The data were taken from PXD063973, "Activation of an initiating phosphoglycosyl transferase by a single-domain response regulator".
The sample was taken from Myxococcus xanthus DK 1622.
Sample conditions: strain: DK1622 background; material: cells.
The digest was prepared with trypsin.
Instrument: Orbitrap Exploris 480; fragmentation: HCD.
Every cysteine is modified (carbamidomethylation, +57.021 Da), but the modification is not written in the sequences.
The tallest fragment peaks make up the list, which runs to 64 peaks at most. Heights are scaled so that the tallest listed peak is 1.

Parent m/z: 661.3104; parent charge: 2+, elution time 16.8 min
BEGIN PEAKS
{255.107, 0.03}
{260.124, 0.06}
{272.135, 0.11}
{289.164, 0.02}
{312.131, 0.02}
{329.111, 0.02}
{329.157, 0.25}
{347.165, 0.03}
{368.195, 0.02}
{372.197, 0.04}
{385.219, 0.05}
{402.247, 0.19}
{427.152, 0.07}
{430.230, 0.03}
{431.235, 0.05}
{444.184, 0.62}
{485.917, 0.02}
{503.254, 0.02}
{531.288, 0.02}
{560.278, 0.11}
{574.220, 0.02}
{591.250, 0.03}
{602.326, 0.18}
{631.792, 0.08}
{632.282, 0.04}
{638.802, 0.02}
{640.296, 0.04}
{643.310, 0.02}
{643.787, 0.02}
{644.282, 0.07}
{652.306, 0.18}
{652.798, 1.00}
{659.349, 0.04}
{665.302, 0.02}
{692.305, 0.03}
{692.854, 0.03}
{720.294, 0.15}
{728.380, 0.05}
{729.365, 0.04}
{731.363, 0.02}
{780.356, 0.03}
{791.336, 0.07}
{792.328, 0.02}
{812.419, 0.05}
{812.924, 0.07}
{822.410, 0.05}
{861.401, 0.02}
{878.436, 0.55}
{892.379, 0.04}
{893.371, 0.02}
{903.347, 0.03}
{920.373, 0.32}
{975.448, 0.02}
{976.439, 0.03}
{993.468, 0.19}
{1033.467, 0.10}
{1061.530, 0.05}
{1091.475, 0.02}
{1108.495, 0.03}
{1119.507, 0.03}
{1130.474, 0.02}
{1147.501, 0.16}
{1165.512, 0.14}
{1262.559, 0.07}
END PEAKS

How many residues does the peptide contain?
11 residues in total.

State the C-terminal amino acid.
R (arginine).

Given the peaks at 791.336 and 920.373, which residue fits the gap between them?
Gap 129.037: glutamate (E), residue mass 129.043.

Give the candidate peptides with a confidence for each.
{"RGDDFEAELNR": "99%"}

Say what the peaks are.
272.135 [y2-NH3+], 289.164 [y2+], 312.131 [b3-NH3+], 329.157 [b3+], 385.219 [y3-NH3+], 402.247 [y3+], 427.152 [b4-NH3+], 444.184 [b4+], 531.288 [y4+], 574.220 [b5-NH3+], 591.250 [b5+], 602.326 [y5+], 652.306 [precursor-H2O++], 652.798 [precursor-NH3++], 720.294 [b6+], 731.363 [y6+], 791.336 [b7+], 861.401 [y7-NH3+], 878.436 [y7+], 892.379 [a8+], 903.347 [b8-NH3+], 920.373 [b8+], 975.448 [y8-H2O+], 976.439 [y8-NH3+], 993.468 [y8+], 1033.467 [b9+], 1091.475 [y9-NH3+], 1108.495 [y9+], 1119.507 [a10+], 1130.474 [b10-NH3+], 1147.501 [b10+], 1165.512 [y10+]

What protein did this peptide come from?
Adventurous-gliding motility protein Z (aglZ, Q1D823), residues 381 to 391.

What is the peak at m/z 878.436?
That peak, m/z 878.436, is y7+: the last 7 residues (FEAELNR), charge 1+.